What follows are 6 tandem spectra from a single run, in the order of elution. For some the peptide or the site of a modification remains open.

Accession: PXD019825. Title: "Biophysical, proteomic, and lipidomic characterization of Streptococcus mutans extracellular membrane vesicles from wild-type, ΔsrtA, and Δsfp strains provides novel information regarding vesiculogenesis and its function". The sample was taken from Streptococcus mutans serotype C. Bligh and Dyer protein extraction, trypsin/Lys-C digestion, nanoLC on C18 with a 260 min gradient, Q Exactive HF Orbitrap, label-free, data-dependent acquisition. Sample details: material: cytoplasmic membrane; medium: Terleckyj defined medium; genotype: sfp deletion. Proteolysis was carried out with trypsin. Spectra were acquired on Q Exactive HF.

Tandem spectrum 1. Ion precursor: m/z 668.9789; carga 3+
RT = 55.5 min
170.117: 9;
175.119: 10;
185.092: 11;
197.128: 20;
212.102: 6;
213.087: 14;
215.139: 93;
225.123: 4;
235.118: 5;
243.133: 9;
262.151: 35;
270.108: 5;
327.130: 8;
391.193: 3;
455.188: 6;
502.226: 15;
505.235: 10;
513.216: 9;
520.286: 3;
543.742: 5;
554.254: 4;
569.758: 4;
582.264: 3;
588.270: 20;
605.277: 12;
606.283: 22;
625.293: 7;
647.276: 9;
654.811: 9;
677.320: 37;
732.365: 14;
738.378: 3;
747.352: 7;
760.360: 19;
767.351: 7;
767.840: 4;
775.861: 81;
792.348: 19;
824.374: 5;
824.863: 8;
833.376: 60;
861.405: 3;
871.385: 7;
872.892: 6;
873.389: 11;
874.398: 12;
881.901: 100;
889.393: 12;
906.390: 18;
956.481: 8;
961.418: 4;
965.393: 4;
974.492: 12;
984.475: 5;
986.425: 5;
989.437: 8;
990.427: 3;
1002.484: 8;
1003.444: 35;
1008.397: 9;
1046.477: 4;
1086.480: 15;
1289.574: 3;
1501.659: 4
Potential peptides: unassigned
Neutral mass: 2003.915 Da

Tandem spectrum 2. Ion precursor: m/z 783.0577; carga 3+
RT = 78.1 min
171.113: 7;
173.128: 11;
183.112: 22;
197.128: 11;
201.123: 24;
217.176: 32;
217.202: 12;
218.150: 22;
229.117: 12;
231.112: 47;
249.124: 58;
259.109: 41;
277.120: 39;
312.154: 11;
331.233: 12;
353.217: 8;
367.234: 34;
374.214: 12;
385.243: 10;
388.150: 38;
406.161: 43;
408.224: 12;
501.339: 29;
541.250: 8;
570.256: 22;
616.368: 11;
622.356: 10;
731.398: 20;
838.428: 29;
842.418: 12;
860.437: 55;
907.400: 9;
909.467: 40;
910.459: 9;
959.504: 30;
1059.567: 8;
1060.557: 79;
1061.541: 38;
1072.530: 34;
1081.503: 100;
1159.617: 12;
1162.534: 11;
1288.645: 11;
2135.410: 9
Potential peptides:
1) ISGSSIGEKN(deam)GMIYATDTLNFK (leaning, 80%)
2) ISGSSIGEKNGMIYATDTLNFK isolated at M+1 (doubtful, 10%)
Deamidation and a 13C precursor both add about 1 Da.
Neutral mass: 2346.151 Da
Labelled peaks, assuming the first:
m/z 408.224: y3
m/z 622.356: y5
m/z 838.428: y7
m/z 909.467: y8
m/z 1072.530: y9
m/z 201.123: b2
m/z 1162.534: b12
m/z 183.112: b2-H2O
m/z 842.418: b9-NH3
m/z 173.128: a2

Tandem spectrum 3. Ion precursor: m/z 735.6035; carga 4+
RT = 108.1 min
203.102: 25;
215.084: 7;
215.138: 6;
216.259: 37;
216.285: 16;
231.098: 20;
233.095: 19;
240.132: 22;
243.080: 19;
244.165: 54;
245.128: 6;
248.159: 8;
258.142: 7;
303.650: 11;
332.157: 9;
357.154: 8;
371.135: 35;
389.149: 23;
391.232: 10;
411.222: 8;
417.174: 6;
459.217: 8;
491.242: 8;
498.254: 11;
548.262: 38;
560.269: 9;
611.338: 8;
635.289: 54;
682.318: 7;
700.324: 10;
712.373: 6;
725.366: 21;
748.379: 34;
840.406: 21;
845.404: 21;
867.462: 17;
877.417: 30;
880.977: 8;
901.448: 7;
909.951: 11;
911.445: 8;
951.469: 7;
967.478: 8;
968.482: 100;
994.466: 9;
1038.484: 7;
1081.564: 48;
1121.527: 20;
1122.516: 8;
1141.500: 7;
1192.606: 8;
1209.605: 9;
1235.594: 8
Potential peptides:
1) TEWTSIFSGLDSDKYQIGANN(deam)ISYTK (tentative, 55%)
2) TEWTSIFSGLDSDKYQIGAN(deam)NISYTK (doubtful, 35%)
Localization is not certain.
Neutral mass: 2938.385 Da
Labelled peaks, assuming the first:
m/z 248.159: y2
m/z 411.222: y3
m/z 498.254: y4
m/z 611.338: y5
m/z 840.406: y7
m/z 911.445: y8
m/z 1209.605: y11
m/z 231.098: b2
m/z 417.174: b3
m/z 700.324: b6-H2O
m/z 203.102: a2
m/z 240.132: internal SGL-H2O
m/z 258.142: internal SGL

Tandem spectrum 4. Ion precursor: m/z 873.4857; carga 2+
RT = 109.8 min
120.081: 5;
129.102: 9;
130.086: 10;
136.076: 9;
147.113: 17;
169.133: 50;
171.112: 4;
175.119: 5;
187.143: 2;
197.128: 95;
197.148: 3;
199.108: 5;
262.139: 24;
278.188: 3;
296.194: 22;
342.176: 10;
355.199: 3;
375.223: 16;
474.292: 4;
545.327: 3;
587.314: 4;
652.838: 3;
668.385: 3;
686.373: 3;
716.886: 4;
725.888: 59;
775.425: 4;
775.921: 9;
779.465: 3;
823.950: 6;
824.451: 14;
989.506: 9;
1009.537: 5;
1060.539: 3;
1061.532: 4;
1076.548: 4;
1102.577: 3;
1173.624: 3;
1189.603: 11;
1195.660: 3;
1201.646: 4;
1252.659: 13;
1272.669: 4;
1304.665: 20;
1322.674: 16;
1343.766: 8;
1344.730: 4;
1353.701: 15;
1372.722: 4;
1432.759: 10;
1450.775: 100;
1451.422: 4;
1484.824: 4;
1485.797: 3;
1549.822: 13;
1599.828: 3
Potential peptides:
1) VPVPTGSVTELVAVLDK, carrying a sodium ion in place of a proton (+21.982 Da) at an undetermined site (fairly confident, 90%)
Neutral mass: 1744.957 Da
Labelled peaks:
m/z 147.113: y1
m/z 262.139: y2
m/z 375.223: y3
m/z 474.292: y4
m/z 545.327: y5
m/z 1009.537: y9
m/z 1195.660: y11
m/z 1252.659: y12
m/z 1353.701: y13
m/z 1450.775: y14
m/z 725.888: y14 2+
m/z 1549.822: y15
m/z 775.425: y15 2+
m/z 823.950: y16 2+
m/z 197.128: b2
m/z 296.194: b3
m/z 989.506: b10
m/z 1102.577: b11
m/z 1201.646: b12
m/z 1272.669: b13
m/z 1484.824: b15
m/z 129.102: y1-H2O
m/z 130.086: y1-NH3
m/z 1432.759: y14-H2O
m/z 716.886: y14-H2O 2+
m/z 278.188: b3-H2O
m/z 169.133: a2
m/z 171.112: internal VA
m/z 199.108: internal PT
m/z 355.199: internal VPTG

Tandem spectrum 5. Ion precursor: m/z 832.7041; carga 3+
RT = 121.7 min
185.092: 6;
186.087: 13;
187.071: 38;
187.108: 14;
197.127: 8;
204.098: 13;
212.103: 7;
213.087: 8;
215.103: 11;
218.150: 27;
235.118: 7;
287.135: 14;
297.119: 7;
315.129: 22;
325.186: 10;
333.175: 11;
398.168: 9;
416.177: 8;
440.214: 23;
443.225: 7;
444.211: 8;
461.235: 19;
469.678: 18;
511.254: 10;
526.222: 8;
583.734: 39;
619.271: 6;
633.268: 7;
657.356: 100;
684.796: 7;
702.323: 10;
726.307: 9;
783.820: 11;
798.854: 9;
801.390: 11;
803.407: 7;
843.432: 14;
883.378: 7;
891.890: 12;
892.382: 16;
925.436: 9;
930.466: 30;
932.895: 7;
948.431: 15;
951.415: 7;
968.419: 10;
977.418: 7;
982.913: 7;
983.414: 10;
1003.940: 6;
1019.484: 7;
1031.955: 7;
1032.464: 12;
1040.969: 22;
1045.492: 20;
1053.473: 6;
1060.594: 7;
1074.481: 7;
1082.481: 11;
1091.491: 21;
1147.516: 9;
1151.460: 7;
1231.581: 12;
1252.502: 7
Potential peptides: no reliable match
Neutral mass: 2495.090 Da

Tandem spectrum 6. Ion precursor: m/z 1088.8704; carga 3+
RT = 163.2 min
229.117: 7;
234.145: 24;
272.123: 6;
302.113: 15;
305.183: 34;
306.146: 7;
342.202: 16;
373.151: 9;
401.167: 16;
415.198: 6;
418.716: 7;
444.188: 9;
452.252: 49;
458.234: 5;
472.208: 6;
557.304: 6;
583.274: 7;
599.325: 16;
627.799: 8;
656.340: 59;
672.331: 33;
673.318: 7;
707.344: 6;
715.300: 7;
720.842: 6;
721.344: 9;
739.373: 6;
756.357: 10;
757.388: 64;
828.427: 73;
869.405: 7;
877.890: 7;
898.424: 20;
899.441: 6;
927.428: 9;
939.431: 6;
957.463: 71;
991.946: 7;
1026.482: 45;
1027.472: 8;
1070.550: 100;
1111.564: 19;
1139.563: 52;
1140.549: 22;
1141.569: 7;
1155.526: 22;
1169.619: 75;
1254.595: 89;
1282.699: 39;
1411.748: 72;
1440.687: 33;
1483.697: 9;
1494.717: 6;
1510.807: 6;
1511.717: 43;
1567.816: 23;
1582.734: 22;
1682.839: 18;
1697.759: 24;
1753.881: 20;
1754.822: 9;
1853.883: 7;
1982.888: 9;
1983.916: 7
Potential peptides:
1) VSAE(me)RDPEQIDWAADGVEIVLEATGFFASK (leaning, 65%)
2) VSAER(me)DPEQIDWAADGVEIVLEATGFFASK (doubtful, 15%)
3) VSAERD(me)PEQIDWAADGVEIVLEATGFFASK (doubtful, 5%)
4) other (doubtful, 15%)
Localization is not certain.
Neutral mass: 3263.589 Da
Labelled peaks, assuming the first:
m/z 234.145: y2
m/z 305.183: y3
m/z 452.252: y4
m/z 599.325: y5
m/z 656.340: y6
m/z 757.388: y7
m/z 828.427: y8
m/z 957.463: y9
m/z 1070.550: y10
m/z 1169.619: y11
m/z 1282.699: y12
m/z 1411.748: y13
m/z 1510.807: y14
m/z 1567.816: y15
m/z 1682.839: y16
m/z 1753.881: y17
m/z 557.304: b5
m/z 672.331: b6
m/z 898.424: b8
m/z 1026.482: b9
m/z 1139.563: b10
m/z 1254.595: b11
m/z 627.799: b11 2+
m/z 1440.687: b12
m/z 720.842: b12 2+
m/z 1511.717: b13
m/z 756.357: b13 2+
m/z 1582.734: b14
m/z 1697.759: b15
m/z 1754.822: b16
m/z 877.890: b16 2+
m/z 1853.883: b17
m/z 927.428: b17 2+
m/z 1982.888: b18
m/z 991.946: b18 2+
m/z 739.373: y7-H2O
m/z 1111.564: y21-NH3 2+
m/z 869.405: b16-NH3 2+
m/z 229.117: internal ID
m/z 272.123: internal DGV
m/z 302.113: internal DW
m/z 306.146: internal TGF
m/z 342.202: internal VEI
m/z 373.151: internal DWA
m/z 401.167: internal DGVE
m/z 415.198: internal IDW
m/z 444.188: internal DWAA
m/z 458.234: internal SAE(me)R
m/z 583.274: internal PEQID
m/z 721.344: b12 2+ iso1